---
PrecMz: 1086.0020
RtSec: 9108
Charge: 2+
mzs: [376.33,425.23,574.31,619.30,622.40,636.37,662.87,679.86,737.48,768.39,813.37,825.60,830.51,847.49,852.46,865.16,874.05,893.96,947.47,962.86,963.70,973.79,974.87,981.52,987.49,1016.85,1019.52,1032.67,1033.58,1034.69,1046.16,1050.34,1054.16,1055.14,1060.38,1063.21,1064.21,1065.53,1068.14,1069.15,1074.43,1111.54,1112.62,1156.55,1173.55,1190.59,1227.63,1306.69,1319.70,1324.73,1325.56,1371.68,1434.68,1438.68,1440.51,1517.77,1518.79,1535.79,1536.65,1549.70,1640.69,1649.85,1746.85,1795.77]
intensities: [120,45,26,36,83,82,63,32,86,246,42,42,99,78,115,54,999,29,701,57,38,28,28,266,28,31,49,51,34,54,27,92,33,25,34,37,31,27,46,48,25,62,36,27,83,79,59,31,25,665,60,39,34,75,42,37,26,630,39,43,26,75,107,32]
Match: YNFPNPNPFVEDDMDK[+229.1629] [almost certain, 99%]
Modifications: a TMT 6/10/11-plex tag on K16
Molecular formula: C95[13C]4H140N21[15N]O31S
Error: +0.7 ppm
Cleavages seen: 12 of 15
Protein match: Eukaryotic translation initiation factor 3 subunit D (EIF3D, O15371)
Location: 335-350
Taxon: Homo sapiens
Order not fixed by the main ion series: Y1-N2, F9-V10, M14-D15
What each peak is: y1 at 376.33, y3 at 622.40, y4 at 737.48, y5 at 852.46, y6 at 981.52, y8 at 1227.63, y9 at 1324.73, y9++ at 662.87, y10 at 1438.68, y11 at 1535.79, y11++ at 768.39, y12 at 1649.85, y12++ at 825.60, y13 at 1746.85, y13++ at 874.05, y14++ at 947.47, b3 at 425.23, b5 at 636.37, b7 at 847.49, b10 at 1190.59, b11 at 1319.70, b12 at 1434.68, b13 at 1549.70, b15 at 1795.77, y9-H2O at 1306.69, y11-H2O at 1517.77, b5-NH3 at 619.30, b7-NH3 at 830.51, b9-NH3 at 1074.43, b10-NH3 at 1173.55, y9 isotope at 1325.56, y11 isotope at 1536.65

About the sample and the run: Sample from Homo sapiens. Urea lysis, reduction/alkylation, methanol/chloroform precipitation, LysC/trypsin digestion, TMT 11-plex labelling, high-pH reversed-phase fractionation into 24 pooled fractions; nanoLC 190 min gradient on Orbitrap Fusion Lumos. Sample details: run type: fraction series; strain: Jurkat; material: cells; health: T-cell acute lymphoblastic leukemia cell line; time: 4 hours; tmt channels: vehicle (DMSO) x3, ALV1 1 µM, ALV2 1 µM; fraction: 22. Proteins were cut into peptides with trypsin. The instrument in this experiment was Orbitrap Fusion Lumos; ions were fragmented by CID. Low-resolution MS/MS; allow 0.5 m/z on fragment masses.